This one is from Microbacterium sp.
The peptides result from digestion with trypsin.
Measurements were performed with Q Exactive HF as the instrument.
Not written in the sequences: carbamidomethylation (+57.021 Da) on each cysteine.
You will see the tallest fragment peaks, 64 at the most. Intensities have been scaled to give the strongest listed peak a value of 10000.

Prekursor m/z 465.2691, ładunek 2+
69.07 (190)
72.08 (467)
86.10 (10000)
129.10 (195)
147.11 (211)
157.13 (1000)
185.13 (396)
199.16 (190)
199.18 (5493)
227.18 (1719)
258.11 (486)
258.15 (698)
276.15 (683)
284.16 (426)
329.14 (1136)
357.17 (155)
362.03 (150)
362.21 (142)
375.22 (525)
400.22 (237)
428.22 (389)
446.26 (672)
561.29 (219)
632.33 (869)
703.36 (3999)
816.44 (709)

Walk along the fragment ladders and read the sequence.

The precursor, m/z 465.2691 with charge state 2+, has neutral mass 928.524 Da.

With water plus a proton (19.018) as the starting point, the y ladder from the C-terminus reads:
y1 147.11: +128.09 = K
y2 276.15: +129.04 = E
y3 375.22: +99.07 = V
y4 446.26: +71.04 = A
y5 561.29: +115.03 = D
y6 632.33: +71.04 = A
y7 703.36: +71.03 = A
y8 816.44: +113.08 = L/I
Last y ion to MH+: 113.09 = L/I

Peptide match ILAADAVEK; calc. mass 928.523 Da. Caveat: nothing in these steps tells L from I.

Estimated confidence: 99%
Annotation:
86.10,imm L/I
199.18,a2
703.36,y7
227.18,b2
329.14,AADA internal
157.13,LA-CO internal
632.33,y6
816.44,y8
258.15,y2-H2O
276.15,y2
446.26,y4
375.22,y3
258.11,AAD internal
72.08,imm V
185.13,LA internal
561.29,y5
147.11,y1
129.10,y1-H2O
357.17,ADAV internal